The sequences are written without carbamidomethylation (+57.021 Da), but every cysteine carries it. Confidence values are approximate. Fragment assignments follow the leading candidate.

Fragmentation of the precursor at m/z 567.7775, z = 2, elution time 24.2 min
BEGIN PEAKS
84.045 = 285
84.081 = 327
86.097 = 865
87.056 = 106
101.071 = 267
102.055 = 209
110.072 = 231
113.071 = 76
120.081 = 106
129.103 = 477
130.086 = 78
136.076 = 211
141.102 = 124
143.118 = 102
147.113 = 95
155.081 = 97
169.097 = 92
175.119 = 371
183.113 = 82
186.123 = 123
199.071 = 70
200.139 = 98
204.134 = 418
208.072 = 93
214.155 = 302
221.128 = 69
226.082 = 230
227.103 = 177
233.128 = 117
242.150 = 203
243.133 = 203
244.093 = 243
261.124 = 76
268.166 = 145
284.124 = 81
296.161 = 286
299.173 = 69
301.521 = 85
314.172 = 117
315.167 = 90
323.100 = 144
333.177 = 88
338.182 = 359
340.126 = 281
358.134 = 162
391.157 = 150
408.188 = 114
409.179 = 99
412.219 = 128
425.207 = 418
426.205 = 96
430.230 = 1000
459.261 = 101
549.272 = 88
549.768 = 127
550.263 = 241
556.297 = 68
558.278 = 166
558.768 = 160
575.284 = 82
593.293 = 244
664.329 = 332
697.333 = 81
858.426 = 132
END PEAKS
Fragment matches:
immonium E-18: 84.045
immonium K-17: 84.081
immonium L/I: 86.097
immonium N: 87.056
a1: 102.055
y1-18: 129.103
y1-17: 130.086
immonium Y: 136.076
y1: 147.113
y2-18: 186.123
y2: 204.134
b2-18: 226.082
b2: 244.093
PEG internal: 284.124
NIA internal: 299.173
y3-18: 315.167
y3: 333.177
b3-18: 340.126
b3: 358.134
y4-18: 412.219
y4: 430.230
parent-18(2+): 558.768
y5-18: 575.284
y5: 593.293
y6: 664.329
What it could be:
1. ENNIAYPEGK (confidence 0.99)
Modified residues: none
Backbone bonds with an ion: 8 of 9
Stretches of unproven order: E1-N2

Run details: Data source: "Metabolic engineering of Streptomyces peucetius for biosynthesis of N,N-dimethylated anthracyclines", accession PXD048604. The sample comes from Streptomyces peucetius subsp. caesius. Proteolysis: trypsin. The mass spectrometer used was Q Exactive HF, with HCD as the fragmentation method.